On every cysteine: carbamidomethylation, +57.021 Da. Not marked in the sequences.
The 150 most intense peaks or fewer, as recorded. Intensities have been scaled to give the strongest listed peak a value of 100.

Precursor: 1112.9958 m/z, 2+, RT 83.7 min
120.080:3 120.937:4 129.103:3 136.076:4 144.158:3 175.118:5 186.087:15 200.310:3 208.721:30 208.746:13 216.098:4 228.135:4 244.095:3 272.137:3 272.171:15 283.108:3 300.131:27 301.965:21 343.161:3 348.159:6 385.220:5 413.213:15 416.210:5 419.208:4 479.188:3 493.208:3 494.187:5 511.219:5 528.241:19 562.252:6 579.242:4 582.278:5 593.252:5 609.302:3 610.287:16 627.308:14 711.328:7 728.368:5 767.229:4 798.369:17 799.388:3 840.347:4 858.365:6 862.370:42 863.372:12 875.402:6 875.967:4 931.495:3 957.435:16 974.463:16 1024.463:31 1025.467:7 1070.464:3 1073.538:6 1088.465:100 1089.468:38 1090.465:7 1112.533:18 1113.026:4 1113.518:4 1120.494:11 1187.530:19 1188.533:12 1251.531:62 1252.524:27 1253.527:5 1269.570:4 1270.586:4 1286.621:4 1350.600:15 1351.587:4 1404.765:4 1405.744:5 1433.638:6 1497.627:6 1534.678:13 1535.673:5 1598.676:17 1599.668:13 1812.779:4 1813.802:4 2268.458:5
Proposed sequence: ANNLDVTM[Oxidation]VYPEPWCM[Oxidation]PR (99%)
PTMs: oxidation on M8 and oxidation on M16 | Cleavages seen: 14 of 17 | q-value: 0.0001 | Order taken from the database: A1-N2, P11-E12, P13-W14
What each peak is:
136.076,Y immonium
175.118,y1
186.087,b2
228.135,int. NL
272.137,a3
272.171,y2
283.108,b3-NH3
300.131,b3
343.161,int. NLD
348.159,int. VTM[Oxidation]
385.220,a4
413.213,b4
419.208,y3
511.219,b5-NH3
528.241,b5
579.242,y4
609.302,b6-H2O
610.287,b6-NH3
627.308,b6
711.328,b7-NH3
798.369,y6-CH4SO
858.365,b8-NH3
862.370,y6
863.372,y6 isotope
875.402,b8
957.435,b9-NH3
974.463,b9
1024.463,y8-CH4SO
1025.467,y8-CH4SO isotope
1070.464,y8-H2O
1088.465,y8
1089.468,y8 isotope
1090.465,y8 2nd isotope
1120.494,b10-NH3
1187.530,y9-CH4SO
1188.533,y9-CH4SO isotope
1251.531,y9
1350.600,y10
1433.638,y11-CH4SO
1497.627,y11
1534.678,y12-CH4SO
1535.673,y12-CH4SO isotope
1598.676,y12
1599.668,y12 isotope
1812.779,y14

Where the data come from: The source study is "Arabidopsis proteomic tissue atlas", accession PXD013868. Sample: Arabidopsis thaliana. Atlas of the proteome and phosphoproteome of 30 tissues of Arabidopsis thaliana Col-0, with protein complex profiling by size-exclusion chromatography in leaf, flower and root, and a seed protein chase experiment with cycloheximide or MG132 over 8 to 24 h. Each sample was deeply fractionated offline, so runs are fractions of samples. Recorded for this sample: strain: Columbia-0; genotype: wild type. The proteins had been digested by trypsin. Measured on Q Exactive HF (HCD).